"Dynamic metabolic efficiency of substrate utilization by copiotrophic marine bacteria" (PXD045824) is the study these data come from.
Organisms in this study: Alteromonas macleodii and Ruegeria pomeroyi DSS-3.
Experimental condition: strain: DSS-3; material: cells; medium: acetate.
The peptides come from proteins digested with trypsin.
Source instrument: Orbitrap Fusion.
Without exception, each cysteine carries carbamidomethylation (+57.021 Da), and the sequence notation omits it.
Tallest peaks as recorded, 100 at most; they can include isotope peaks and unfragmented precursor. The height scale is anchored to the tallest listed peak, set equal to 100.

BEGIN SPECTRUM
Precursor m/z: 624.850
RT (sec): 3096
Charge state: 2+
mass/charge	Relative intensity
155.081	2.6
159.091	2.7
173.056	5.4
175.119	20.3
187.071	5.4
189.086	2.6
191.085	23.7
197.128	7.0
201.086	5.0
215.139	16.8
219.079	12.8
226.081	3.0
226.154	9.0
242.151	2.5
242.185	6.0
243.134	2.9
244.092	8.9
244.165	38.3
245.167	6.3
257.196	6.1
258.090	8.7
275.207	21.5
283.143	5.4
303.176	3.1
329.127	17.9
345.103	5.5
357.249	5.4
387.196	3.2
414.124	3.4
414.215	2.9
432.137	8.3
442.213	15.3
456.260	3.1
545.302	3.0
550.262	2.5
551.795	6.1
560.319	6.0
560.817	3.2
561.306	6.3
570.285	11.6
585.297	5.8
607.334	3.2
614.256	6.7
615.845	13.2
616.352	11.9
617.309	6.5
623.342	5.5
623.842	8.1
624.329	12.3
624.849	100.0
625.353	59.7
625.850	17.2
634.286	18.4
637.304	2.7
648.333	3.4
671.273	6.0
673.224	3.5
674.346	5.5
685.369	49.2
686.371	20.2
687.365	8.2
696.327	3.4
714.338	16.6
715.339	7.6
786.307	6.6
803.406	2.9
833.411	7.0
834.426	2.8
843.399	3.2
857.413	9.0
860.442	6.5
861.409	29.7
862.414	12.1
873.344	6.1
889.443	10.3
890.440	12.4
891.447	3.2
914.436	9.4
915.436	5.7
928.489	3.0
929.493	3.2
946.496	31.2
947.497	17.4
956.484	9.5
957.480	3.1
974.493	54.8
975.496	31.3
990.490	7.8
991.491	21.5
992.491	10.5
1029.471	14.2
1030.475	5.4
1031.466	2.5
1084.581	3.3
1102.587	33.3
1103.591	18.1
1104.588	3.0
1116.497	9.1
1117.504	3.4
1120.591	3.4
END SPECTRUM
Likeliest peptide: ELGREEFLKK
Certainty: 99%
Next best: none
Explained intensity: 48%
Peak identities: 624.85 (prec²⁺), 625.35 (prec²⁺ M+1), 974.49 (b8), 1102.59 (b9), 975.50 (b8 M+1), 946.50 (a8), 861.41 (b7), 275.21 (y2), 1103.59 (b9 M+1), 947.50 (a8 M+1), 625.85 (prec²⁺ M+2), 215.14 (a2), 714.34 (b6), 615.85 (prec-H2O²⁺), 862.41 (b7 M+1), 616.35 (prec-H2O²⁺ M+1), 956.48 (b8-H2O), 715.34 (b6 M+1), 833.41 (a7), 257.20 (y2-H2O), 551.80 (b9²⁺), 585.30 (b5), 696.33 (b6-H2O), 1084.58 (b9-H2O), 843.40 (b7-H2O), 957.48 (b8-H2O M+1), 456.26 (b4), 1104.59 (b9 M+2), 243.13 (b2)
Likely interfering peptide: MSDGGDPCALPK (2+, m/z 624.27): 219.08 (b2), 244.17 (y2), 357.25 (y3), 685.37 (y6), 857.41 (y8), 914.44 (y9), 1029.47 (y10), 1116.50 (y11)